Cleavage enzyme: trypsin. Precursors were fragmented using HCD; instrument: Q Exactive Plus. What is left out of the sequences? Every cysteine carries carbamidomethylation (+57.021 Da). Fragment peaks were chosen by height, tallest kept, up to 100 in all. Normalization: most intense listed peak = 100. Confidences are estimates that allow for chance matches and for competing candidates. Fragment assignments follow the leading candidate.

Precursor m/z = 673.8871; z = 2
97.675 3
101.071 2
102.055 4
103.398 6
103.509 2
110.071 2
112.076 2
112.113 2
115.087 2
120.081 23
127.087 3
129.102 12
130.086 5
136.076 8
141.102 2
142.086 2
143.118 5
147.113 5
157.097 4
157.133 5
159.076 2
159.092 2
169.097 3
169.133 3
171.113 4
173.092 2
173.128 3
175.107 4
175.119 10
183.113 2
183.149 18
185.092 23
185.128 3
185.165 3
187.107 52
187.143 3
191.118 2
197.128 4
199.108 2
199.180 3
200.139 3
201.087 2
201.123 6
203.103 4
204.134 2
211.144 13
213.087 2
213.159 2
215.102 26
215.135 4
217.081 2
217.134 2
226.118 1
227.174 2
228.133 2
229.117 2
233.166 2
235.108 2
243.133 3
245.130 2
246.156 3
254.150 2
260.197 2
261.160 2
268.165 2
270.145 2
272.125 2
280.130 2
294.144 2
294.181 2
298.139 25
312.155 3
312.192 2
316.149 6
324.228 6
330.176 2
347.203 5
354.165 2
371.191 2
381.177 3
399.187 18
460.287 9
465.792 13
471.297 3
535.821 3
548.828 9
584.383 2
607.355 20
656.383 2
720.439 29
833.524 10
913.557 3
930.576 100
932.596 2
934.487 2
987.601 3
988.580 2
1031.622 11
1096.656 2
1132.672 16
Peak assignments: y1 at 175.119, y2 at 246.156, y3 at 347.203, y4 at 460.287, y5 at 607.355, y6 at 720.439, y7 at 833.524, y8 at 930.576, y8++ at 465.792, y9 at 1031.622, y10 at 1132.672, b2 at 215.102, b3 at 316.149, y3-NH3 at 330.176, y8-NH3 at 913.557, b3-H2O at 298.139, b4-H2O at 399.187, a2 at 187.107, int TP-CO at 171.113, int TA at 173.092, int VT-CO at 173.128, int TT-CO at 175.107, int VT-H2O at 183.113, int PI-CO at 183.149, int TT-H2O at 185.092, int TP at 199.108, int IL-CO at 199.180, int VT at 201.123, int TT at 203.103, int PI at 211.144, int IL at 227.174, int LF-CO at 233.166, int LF at 261.160, int TPI-H2O at 294.181, int TPI at 312.192, int PIL at 324.228, int PILF at 471.297, int PILFL at 584.383, immonium F at 120.081
Proposed peptide: DVTTPILFLTAR
Conf.: 99%
Modified residues: none | Molecular formula: C62H103N15O18 | Calculated monoisotopic mass: 1345.7606 Da | Error: -0.7 ppm | Explained intensity: 73% | Backbone bonds with an ion: 10 of 11 | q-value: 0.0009 | Observed mass: 1345.760 Da